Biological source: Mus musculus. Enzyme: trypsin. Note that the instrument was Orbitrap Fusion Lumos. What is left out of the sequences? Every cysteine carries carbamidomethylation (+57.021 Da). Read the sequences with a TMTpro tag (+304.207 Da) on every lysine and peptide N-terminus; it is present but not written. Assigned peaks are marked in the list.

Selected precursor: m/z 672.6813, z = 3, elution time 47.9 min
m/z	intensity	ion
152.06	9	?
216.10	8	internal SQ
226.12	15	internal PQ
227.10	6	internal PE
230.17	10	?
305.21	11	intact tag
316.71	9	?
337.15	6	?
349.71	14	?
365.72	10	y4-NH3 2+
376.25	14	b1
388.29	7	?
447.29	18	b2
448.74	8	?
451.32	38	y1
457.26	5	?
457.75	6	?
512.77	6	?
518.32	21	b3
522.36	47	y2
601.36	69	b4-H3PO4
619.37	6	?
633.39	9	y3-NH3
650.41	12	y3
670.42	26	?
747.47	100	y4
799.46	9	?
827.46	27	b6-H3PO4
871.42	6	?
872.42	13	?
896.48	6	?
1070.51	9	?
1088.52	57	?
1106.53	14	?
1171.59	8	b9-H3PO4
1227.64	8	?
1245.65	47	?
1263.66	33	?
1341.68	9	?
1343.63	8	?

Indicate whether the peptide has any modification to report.
Yes. What should be reported: phosphorylation on T4.

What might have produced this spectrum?
AAAT[Phospho]PESQEPQAK [probable, 95%]

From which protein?
MARCKS-related protein (Marcksl1, P28667), residues 145 to 157.

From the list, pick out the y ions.
y1, y2, y3 and y4.

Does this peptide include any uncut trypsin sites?
No.

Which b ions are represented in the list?
b1, b2 and b3.